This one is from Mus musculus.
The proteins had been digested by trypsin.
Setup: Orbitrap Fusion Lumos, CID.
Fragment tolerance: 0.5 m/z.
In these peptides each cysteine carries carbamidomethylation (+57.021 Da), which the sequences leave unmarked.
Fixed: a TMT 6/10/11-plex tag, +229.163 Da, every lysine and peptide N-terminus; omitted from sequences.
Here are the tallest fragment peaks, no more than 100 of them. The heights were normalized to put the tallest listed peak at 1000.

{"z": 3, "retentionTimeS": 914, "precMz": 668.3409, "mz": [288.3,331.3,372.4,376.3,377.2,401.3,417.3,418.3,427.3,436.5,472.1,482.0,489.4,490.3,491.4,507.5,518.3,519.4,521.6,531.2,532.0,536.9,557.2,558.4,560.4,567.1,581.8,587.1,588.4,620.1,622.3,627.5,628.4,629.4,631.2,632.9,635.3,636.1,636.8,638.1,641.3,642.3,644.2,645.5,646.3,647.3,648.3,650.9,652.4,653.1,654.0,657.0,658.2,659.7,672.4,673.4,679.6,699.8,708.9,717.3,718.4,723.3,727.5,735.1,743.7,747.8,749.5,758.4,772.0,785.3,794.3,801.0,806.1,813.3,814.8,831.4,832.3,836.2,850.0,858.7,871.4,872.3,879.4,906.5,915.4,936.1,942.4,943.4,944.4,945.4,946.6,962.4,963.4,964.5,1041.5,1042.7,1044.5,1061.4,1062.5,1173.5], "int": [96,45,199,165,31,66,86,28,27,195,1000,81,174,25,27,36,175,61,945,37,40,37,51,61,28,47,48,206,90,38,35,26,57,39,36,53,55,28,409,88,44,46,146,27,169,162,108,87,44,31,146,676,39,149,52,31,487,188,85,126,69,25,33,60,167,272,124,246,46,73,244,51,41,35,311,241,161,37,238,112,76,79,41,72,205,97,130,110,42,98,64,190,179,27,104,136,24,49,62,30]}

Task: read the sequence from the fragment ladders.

The precursor is at m/z 668.3409, its charge is 3+, and its neutral mass is 2002.001 Da.

The y series goes from the C-terminus, and its starting value is water plus a proton (19.018):
y2 288.3: +269.3 = maybe L/I + R; order not shown
y3 417.3: +129.0 = E
y4 518.3: +101.0 = T
y5 646.3: +128.0 = Q
y6 717.3: +71.0 = A
y7 831.4: +114.1 = N
y8 962.4: +131.0 = M
From the last y ion up to MH+: 1040.6 = a gap that this step does not resolve

Reading the b ions from the N-terminus, with a proton (1.007) as the start:
b1 331.3: +330.3 = T with the terminal +229.16
b3 557.2: +225.9 = maybe E + P, or L/I + L/I; order not shown
b4 672.4: +115.2 = D
b6 871.4: +199.0 = maybe A + Q; order not shown
b7 942.4: +71.0 = A
b8 1041.5: +99.1 = V

These steps get as far as T(225.9 Da)D(199.0 Da)AVMNAQTE(269.3 Da), leaving the gaps open.

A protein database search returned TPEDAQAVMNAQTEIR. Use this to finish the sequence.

The gap of 225.9 is PE, calculated 226.095.
The gap of 199.0 is AQ, calculated 199.096.
The gap of 269.3 is IR, calculated 269.185.
Total: 2001.999 Da calculated, 2002.001 Da from the precursor.

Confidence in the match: 99%
Peak annotations: y2 at 288.3, b1 at 331.3, y3 at 417.3, y3 isotope at 418.3, y8++ at 482.0, y4 at 518.3, y4 isotope at 519.4, b8++ at 521.6, y9++ at 531.2, b3 at 557.2, b9++ at 587.1, y5 at 646.3, b4 at 672.4, b11++ at 679.6, y6 at 717.3, y6 isotope at 718.4, y7 at 831.4, y7 isotope at 832.3, b6 at 871.4, b7 at 942.4, y8-NH3 at 945.4, y8-NH3 isotope at 946.6, y8 at 962.4, b8 at 1041.5